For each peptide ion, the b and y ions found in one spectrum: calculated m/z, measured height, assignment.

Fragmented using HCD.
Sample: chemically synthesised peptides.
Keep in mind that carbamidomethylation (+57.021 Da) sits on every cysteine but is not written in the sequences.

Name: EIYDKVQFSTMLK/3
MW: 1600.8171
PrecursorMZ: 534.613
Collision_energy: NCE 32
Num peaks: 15
147.1128 68 y1
243.1339 15 b2
260.1969 38 y2
391.2374 17 y3
492.2850 28 y4
541.3074 55 y9++
579.3171 67 y5
598.8208 94 y10++
680.3525 100 y11++
726.3855 91 y6
736.8945 5 y12++
854.4440 71 y7
953.5125 50 y8
1081.6074 8 y9
1196.6344 7 y10

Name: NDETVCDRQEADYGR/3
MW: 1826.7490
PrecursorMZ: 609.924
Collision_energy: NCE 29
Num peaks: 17
175.1190 1 y1
230.0771 29 b2
232.1404 1 y2
359.1198 14 b3
395.2037 26 y3
460.1674 5 b4
497.7387 11 y8++
510.2307 4 y4
555.2521 13 y9++
581.2678 8 y5
635.2675 72 y10++
684.8017 57 y11++
710.3104 3 y6
735.3255 100 y12++
799.8468 78 y13++
838.3690 2 y7
857.3603 25 y14++

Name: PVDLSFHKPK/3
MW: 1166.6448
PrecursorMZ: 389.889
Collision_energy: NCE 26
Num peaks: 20
147.1128 18 y1
197.1284 14 b2
244.1656 29 y2
255.1634 19 y4++
312.1554 21 b3
328.6976 8 y5++
372.2136 9 y6++
372.2605 21 y3
398.7030 7 b7++
425.2395 8 b4
428.7556 36 y7++
462.7505 12 b8++
486.2691 99 y8++
509.3195 21 y4
512.2715 14 b5
535.8033 100 y9++
656.3879 9 y5
743.4199 21 y6
856.5040 6 y7
971.5309 5 y8

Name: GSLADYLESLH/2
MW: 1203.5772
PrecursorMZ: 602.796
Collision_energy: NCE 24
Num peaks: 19
145.0608 5 b2
156.0768 11 y1
258.1448 38 b3
269.1608 3 y2
329.1819 33 b4
356.1928 24 y3
444.2089 15 b5
474.2271 2 y8++
485.2354 28 y4
530.7691 24 y9++
574.2852 3 y10++
598.3195 40 y5
607.2722 11 b6
720.3563 10 b7
761.3828 39 y6
849.3989 4 b8
876.4098 100 y7
947.4469 88 y8
1060.5310 8 y9